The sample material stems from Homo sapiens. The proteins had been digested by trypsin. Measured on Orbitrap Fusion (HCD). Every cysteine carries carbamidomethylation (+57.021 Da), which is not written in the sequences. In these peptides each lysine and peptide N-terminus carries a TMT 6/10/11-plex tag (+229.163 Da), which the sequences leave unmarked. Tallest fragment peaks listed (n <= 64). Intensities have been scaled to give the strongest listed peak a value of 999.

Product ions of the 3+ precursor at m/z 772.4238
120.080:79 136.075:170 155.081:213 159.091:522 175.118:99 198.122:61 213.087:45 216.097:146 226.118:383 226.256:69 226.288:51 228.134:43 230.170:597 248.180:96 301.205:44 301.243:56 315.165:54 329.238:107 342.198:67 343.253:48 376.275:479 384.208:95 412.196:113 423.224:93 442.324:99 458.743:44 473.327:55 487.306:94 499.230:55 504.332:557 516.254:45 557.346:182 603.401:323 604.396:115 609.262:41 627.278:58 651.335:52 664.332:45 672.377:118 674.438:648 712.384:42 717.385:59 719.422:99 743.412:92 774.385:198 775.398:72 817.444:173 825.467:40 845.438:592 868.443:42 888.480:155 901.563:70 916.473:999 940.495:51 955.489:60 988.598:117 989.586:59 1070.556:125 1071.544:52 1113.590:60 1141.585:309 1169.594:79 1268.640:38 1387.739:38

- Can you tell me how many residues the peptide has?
  Number of residues: 18.

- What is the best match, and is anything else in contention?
  VLDCGAAPGAWSQVAVQK (prob. 99%)

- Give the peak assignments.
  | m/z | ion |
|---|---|
| 916.473 | b7 |
| 674.438 | y4 |
| 230.170 | tag ion |
| 845.438 | b6 |
| 504.332 | y2 |
| 159.091 | imm. W |
| 376.275 | y1 |
| 226.118 | int. APG |
| 603.401 | y3 |
| 1141.585 | b10 |
| 155.081 | int. PG |
| 557.346 | b3 |
| 817.444 | a6 |
| 888.480 | a7 |
| 216.097 | int. SQ |
| 1070.556 | b9 |
| 988.598 | y7 |
| 412.196 | int. PGAW |
| 329.238 | b1 |
| 442.324 | b2 |
| 487.306 | y2-NH3 |
| 901.563 | y6 |
| 1113.590 | a10 |
| 717.385 | b4 |
| 301.243 | a1 |
| 499.230 | int. PGAWS |
| 315.165 | int. SQV |
| 228.134 | int. QV |

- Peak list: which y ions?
  y1, y2, y3, y4, y6 and y7.

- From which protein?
  rRNA methyltransferase 2, mitochondrial (MRM2, Q9UI43), residues 76 to 93.